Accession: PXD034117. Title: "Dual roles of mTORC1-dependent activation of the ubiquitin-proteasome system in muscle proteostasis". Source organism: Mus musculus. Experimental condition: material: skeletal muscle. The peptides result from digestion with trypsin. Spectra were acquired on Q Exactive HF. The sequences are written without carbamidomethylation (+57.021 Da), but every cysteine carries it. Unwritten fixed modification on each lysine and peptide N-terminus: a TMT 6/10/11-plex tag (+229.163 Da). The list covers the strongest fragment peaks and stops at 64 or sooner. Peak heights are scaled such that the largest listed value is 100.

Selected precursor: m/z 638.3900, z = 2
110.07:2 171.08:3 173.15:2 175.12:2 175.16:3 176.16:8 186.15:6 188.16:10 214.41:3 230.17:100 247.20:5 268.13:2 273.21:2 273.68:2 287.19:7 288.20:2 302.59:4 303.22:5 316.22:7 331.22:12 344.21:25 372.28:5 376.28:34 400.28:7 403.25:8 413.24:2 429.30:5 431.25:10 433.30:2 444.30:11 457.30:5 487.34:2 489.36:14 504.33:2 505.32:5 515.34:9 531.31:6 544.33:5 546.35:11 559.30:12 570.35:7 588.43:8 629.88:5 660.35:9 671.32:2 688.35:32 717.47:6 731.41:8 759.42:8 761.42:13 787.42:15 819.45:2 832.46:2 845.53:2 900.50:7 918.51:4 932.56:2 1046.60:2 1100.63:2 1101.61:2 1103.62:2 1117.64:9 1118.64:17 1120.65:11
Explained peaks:
230.17 → whole tag
316.22 → a1
344.21 → b1
376.28 → y1
403.25 → a2
413.24 → b2-H2O
431.25 → b2
489.36 → y2
531.31 → a3
559.30 → b3
588.43 → y3
629.88 → parent-NH3++
660.35 → a4
671.32 → b4-NH3
688.35 → b4
717.47 → y4
759.42 → a5
787.42 → b5
845.53 → y5
900.50 → b6
932.56 → y6
Best match: NSQEVLK, near certain, 99%
Modified residues: only the fixed ones
Formula: C50[13C]8H100N12[15N]2O17
Theoretical neutral mass: 1274.7600 Da
Precursor mass error: +4.3 ppm
Intensity explained: 58%
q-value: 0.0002
Protein match: LIM and calponin homology domains-containing protein 1 (Limch1, Q3UH68)
Protein positions: 546-552
Species: Mus musculus
Observed mass: 1274.765 Da
Order taken from the database: none